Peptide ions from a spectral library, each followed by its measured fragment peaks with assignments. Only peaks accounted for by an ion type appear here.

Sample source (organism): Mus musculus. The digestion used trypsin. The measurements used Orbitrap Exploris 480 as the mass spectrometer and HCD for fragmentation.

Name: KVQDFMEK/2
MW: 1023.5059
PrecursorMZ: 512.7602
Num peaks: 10
120.081 11 immonium F
129.102 100 y1-H2O
130.086 19 y1-NH3
147.113 24 y1
258.146 12 y2-H2O
407.200 10 y3
504.250 12 parent-NH3++
554.265 16 y4
797.356 19 y6
896.418 28 y7
Probability: 99%

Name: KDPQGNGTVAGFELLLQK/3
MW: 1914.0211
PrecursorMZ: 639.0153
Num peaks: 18
226.119 22 b2-H2O
244.131 17 b2
257.160 24 y2-H2O
258.145 22 y2-NH3
275.172 38 y2
334.143 15 int. GFE
388.257 41 y3
390.691 18 b8-H2O++
501.342 40 y4
614.426 56 y5
697.334 13 b7
743.465 33 y6
780.365 57 b8-H2O
798.359 66 b8
890.544 18 y7
897.440 34 b9
947.561 100 y8
1018.589 70 y9
Probability: 99%